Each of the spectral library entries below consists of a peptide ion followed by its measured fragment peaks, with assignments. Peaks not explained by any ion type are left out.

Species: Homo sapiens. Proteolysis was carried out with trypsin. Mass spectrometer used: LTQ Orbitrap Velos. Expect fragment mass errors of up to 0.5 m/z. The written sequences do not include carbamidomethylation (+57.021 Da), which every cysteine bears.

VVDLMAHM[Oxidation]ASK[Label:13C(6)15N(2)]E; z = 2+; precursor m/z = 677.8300
- [199.0,4%] <b2>
- [284.2,6%] <y2>
- [314.1,14%] <b3>
- [371.2,5%] <y3>
- [427.2,7%] <b4>
- [442.3,4%] <y4>
- [540.2,10%] <b5-H2O>
- [558.2,22%] <b5>
- [578.6,23%] <y10^2>
- [669.0,100%] <precursor-H2O^2>
- [726.3,16%] <y6>
- [766.4,10%] <b7>
- [797.4,21%] <y7>
- [798.4,8%] <y7 M+1>
- [913.4,7%] <b8>
- [928.4,19%] <y8>
- [929.4,7%] <y8 M+1>
- [984.4,13%] <b9>
- [985.4,8%] <b9 M+1>
- [1041.5,7%] <y9>
- [1053.4,6%] <b10-H2O>
- [1071.5,24%] <b10>
- [1072.5,14%] <b10 M+1>
- [1156.5,14%] <y10>
- [1157.5,6%] <y10 M+1>
- [1179.6,4%] <a11>
Posterior probability: 99%

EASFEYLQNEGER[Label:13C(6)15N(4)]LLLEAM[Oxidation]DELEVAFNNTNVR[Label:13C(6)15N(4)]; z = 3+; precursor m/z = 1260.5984
- [499.4,8%] <y4>
- [613.3,10%] <y5>
- [709.2,9%] <b6-H2O or y6-H2O>
- [727.3,34%] <y6>
- [728.4,10%] <y6 M+1>
- [822.4,7%] <b7-H2O>
- [856.4,14%] <y7-H2O>
- [857.3,20%] <y7-NH3 or y22^3>
- [874.4,65%] <y7>
- [875.4,27%] <y7 M+1>
- [927.4,12%] <y8-H2O>
- [945.4,93%] <y8>
- [946.4,45%] <y8 M+1>
- [951.8,11%] <b16^2>
- [1026.5,9%] <y9-H2O>
- [1044.6,31%] <y9>
- [1045.5,19%] <y9 M+1>
- [1052.7,14%] <y18^2>
- [1116.6,10%] <b19-H2O^2>
- [1125.6,10%] <b19^2>
- [1173.5,43%] <y10>
- [1174.6,21%] <y10 M+1>
- [1286.5,19%] <y11>
- [1303.9,17%] <b22^2>
- [1368.7,45%] <b23^2>
- [1418.6,100%] <b24^2>
- [1453.8,83%] <b25^2>
- [1518.3,19%] <b26-H2O^2 or y26-H2O^2>
- [1527.3,70%] <y26^2 or b26^2>
- [1584.4,19%] <b27^2>
- [1676.7,10%] <b14>
- [1691.9,9%] <b29^2>
- [1749.0,33%] <b30^2>
- [1789.5,24%] <b31-H2O^2>
- [1790.5,35%] <y30^2>
- [1798.8,52%] <b31^2>
- [1884.8,6%] <b16-H2O>
Posterior probability: 99%

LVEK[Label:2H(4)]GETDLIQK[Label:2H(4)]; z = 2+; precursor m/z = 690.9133
- [261.1,5%] <y2-H2O>
- [314.1,6%] <a3>
- [505.3,13%] <y4>
- [520.4,12%] <y9^2>
- [682.0,100%] <precursor-H2O^2>
- [850.5,6%] <y7>
- [876.4,10%] <b8>
- [877.3,6%] <b8 M+1>
- [907.4,36%] <y8>
- [908.4,13%] <y8 M+1>
- [989.4,5%] <b9>
- [1039.5,6%] <y9>
- [1040.5,4%] <y9 M+1>
- [1102.6,9%] <b10>
- [1103.5,4%] <b10 M+1>
- [1168.5,6%] <y10>
- [1169.5,3%] <y10 M+1>
- [1230.6,5%] <b11>
- [1231.6,3%] <b11 M+1>
Posterior probability: 99%